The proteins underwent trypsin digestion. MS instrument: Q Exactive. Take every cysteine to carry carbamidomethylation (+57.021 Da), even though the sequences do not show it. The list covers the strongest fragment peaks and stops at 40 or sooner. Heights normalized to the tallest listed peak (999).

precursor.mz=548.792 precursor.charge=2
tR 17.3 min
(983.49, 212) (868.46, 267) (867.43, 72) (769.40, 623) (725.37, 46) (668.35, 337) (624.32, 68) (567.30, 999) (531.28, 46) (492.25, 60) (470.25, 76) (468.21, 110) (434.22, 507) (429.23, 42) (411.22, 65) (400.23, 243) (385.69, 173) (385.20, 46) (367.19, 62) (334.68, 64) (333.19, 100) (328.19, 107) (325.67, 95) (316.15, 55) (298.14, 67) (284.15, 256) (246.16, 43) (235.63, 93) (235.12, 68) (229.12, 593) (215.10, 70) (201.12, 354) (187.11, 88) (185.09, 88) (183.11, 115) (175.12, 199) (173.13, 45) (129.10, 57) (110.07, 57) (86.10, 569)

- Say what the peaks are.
  - y1 +R, 175.12
- y2 +A, 246.16
- y3 +S, 333.19
- y4 +H, 470.25
- y5 +P, 567.30
- y5^2+, 284.15
- y6 +T, 668.35
- y6^2+, 334.68
- y7 +T, 769.40
- y7^2+, 385.20
- y8 +V, 868.46
- y9 +D, 983.49
- y9^2+, 492.25
- b2 +ID, 229.12
- b3 +V, 328.19
- b4 +T, 429.23
- y6-H2O^2+, 325.67
- b4-H2O, 411.22
- a2, 201.12
- internal DV-CO, 187.11
- internal DV, 215.10
- internal PH, 235.12
- internal DVT-H2O, 298.14
- internal DVT, 316.15
- immonium L/I, 86.10
- immonium H, 110.07

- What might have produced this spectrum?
  IDVTTPHSAR
Match confidence: confident

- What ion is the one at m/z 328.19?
  For m/z 328.19, the assignment is b3: the first 3 residues (IDV), charge 1+.

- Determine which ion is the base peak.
  The peak at m/z 567.30 is assigned to y5, which represents the last 5 residues (PHSAR), charge 1+.

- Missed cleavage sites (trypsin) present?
  Count: 0.

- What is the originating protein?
  S-adenosyl methyltransferase (FRAAL5458, Q0REL7), residues 6 to 15.